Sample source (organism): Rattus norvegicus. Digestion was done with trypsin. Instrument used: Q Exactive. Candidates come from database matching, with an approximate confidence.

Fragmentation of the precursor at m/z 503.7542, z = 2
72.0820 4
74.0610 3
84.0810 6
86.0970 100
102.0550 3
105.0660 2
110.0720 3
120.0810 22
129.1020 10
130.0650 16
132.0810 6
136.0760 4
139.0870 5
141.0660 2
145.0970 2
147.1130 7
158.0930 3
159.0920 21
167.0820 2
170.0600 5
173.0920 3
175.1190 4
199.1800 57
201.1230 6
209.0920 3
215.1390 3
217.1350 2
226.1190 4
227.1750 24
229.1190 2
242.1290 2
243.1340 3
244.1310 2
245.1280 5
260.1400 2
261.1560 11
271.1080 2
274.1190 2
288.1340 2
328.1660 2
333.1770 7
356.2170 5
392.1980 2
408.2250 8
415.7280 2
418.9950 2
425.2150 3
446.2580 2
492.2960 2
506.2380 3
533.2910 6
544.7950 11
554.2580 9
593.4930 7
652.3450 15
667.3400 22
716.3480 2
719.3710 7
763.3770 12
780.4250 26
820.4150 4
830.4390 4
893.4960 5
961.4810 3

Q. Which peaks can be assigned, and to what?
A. y1 at 147.1130, y3 at 333.1770, y4 at 446.2580, y5 at 533.2910, y6 at 719.3710, y7 at 820.4150, b2 at 288.1340, y1-H2O at 129.1020, y2-H2O at 244.1310, a2 at 260.1400, imm. T at 74.0610, imm. K-NH3 at 84.0810, imm. L/I at 86.0970, imm. W at 159.0920

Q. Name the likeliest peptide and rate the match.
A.
- WTWSIADK | firm
Looks chimeric with: LLILEYSR, 2+, precursor 503.80. Ions: y1 at 175.1190, b2 at 227.1750, y3 at 425.2150, y4 at 554.2580, y5 at 667.3400, y6 at 780.4250